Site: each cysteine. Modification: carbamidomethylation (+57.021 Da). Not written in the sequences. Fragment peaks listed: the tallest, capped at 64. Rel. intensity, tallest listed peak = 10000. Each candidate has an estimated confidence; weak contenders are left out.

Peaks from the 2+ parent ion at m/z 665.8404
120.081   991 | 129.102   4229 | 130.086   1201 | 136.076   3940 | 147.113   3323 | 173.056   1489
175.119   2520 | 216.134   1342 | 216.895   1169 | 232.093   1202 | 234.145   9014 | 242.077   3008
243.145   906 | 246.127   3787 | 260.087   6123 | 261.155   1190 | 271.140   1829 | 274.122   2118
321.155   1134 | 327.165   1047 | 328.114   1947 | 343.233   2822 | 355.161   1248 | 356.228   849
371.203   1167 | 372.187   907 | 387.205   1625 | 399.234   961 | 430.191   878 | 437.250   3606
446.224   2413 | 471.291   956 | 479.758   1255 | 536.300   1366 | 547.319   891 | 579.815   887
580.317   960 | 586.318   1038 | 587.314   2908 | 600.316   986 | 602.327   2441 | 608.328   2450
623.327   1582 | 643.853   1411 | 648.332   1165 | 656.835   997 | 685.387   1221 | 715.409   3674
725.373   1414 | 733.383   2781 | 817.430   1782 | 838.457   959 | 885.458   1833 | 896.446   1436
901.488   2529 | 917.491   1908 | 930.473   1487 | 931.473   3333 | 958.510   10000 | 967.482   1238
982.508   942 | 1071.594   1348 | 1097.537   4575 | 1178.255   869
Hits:
* DGSLGWLRPDSK (99%)
Chemical formula: C58H91N17O19 | Explained intensity: 53% | Bonds covered: 11 of 11
Peak identities:
y1 +K 147.113
y2 +S 234.145
y4 +PD 446.224
y5 +R 602.327
y6 +L 715.409
y7 +W 901.488
y8 +G 958.510
y8^2+ 479.758
y9 +L 1071.594
y9^2+ 536.300
y10^2+ +S 579.815
y11^2+ +G 608.328
b2 +DG 173.056
b3 +S 260.087
b5 +LG 430.191
b8 +WLR 885.458
b9 +P 982.508
b10 +D 1097.537
y1-H2O 129.102
y1-NH3 130.086
y2-H2O 216.134
b3-H2O 242.077
b4-H2O 355.161
a3 232.093
precursor-H2O^2+ 656.835
y10^2+ M+1 580.317

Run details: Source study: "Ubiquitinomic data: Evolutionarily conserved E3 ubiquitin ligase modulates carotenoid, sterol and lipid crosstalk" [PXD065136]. Sample source (organism): Phaffia rhodozyma. Sample conditions: strain: CBS 6938; material: cells; time: 12 h culture; extract: K-ε-GG ubiquitin remnant peptide enrichment. Proteolysis was carried out with trypsin. These are HCD spectra acquired on Q Exactive HF-X.